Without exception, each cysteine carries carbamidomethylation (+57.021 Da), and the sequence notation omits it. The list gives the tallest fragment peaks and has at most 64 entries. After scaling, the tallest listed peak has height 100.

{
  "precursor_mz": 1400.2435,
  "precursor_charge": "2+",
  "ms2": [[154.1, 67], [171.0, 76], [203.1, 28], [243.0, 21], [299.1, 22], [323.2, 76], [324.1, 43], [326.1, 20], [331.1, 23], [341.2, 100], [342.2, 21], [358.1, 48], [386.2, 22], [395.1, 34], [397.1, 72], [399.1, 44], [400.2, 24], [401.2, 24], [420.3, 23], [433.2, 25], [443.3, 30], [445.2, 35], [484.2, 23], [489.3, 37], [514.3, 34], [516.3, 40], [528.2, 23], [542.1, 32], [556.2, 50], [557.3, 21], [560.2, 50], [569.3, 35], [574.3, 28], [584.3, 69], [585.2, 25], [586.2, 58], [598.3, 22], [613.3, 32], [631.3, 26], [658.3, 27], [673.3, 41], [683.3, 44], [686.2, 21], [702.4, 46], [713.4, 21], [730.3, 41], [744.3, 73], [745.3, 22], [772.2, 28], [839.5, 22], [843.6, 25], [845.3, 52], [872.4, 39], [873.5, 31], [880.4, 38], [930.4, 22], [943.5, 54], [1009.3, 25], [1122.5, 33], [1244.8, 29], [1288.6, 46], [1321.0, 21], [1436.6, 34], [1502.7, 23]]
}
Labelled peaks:
y5 574.3
y6 +K 702.4
y8 +GL 872.4
y9 +A 943.5
y12 +TED 1288.6
b2 +AM 203.1
b4 +LE 445.2
b5 +D 560.2
b6 +I 673.3
b7 +A 744.3
b3-NH3 299.1
b5-H2O 542.1
y16^2 or b8 843.6
b7 iso1 745.3
Assignment: AMLEDIAVLTGGQVITEDAGLKLENAK
Chance of being right: 0.90
Calculated monoisotopic mass: 2798.4736 Da | Matched intensity: 23% | Cleavages seen: 10 of 26 | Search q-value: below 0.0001 | Species: Trichodesmium erythraeum | Order not shown by the fragments: A1-M2, L3-E4, V8-I15, T16-D18, G20-L21, L23-K27

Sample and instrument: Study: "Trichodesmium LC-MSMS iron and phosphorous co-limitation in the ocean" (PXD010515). Sample: Trichodesmium erythraeum IMS101. Sample details: strain: IMS101. Proteins were proteolysed with trypsin. Mass spectrometer used: Orbitrap Fusion. The fragment scans are low resolution (about ±0.5 m/z).